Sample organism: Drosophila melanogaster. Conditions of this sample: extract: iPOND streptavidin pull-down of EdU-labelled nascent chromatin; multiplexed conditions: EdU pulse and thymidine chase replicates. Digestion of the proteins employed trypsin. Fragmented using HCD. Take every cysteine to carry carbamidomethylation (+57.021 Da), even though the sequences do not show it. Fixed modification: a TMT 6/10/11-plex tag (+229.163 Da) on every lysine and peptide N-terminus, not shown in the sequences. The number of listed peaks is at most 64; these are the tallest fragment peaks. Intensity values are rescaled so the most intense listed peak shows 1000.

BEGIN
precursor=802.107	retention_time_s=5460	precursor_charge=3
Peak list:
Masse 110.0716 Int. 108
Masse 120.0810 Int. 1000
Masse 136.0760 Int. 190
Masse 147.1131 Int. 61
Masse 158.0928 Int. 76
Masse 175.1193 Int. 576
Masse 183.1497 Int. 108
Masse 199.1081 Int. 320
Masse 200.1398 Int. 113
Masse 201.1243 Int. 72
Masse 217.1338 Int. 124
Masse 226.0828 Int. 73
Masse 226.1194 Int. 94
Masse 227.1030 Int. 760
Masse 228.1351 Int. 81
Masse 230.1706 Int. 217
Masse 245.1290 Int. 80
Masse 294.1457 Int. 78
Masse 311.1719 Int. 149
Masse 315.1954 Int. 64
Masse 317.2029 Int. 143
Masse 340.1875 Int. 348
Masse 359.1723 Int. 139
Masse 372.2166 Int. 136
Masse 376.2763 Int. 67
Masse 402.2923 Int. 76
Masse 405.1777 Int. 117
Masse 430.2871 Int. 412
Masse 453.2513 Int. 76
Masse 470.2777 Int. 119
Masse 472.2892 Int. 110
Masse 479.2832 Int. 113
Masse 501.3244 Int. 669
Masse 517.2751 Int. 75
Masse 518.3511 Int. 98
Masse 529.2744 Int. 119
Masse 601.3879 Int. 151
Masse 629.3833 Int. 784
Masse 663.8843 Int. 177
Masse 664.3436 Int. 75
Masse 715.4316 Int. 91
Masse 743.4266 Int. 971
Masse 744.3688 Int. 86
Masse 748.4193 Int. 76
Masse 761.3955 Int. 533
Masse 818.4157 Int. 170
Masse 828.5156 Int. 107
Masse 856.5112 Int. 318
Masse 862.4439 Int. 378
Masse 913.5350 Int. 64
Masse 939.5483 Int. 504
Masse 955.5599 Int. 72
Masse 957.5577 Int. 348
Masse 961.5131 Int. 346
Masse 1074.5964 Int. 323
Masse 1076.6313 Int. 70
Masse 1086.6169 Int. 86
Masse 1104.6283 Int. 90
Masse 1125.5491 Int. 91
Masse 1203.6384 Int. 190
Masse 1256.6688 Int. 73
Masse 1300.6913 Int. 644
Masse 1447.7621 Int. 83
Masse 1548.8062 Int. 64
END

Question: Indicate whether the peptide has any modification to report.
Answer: No reportable modification.

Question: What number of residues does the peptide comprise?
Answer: 19 amino acid residues.

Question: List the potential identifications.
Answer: SIAQNLTFPELVTPFNIDR
Confidence: 0.99

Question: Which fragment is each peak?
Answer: 120.0810 imm. F, 158.0928 y1-NH3, 175.1193 y1, 199.1081 internal TP, 200.1398 internal NL-CO, 201.1243 internal VT, 217.1338 internal FP-CO, 227.1030 internal PE, 228.1351 internal NL, 230.1706 whole tag, 245.1290 internal FP, 317.2029 b1, 340.1875 internal PEL, 359.1723 internal PFN, 402.2923 a2, 430.2871 b2, 501.3244 b3, 517.2751 y4, 601.3879 a4, 629.3833 b4, 664.3436 y5, 715.4316 a5, 743.4266 b5, 744.3688 y6-NH3, 761.3955 y6, 828.5156 a6, 856.5112 b6, 862.4439 y7, 939.5483 b7-H2O, 957.5577 b7, 961.5131 y8, 1074.5964 y9, 1076.6313 a8, 1086.6169 b8-H2O, 1104.6283 b8, 1203.6384 y10, 1300.6913 y11, 1447.7621 y12, 1548.8062 y13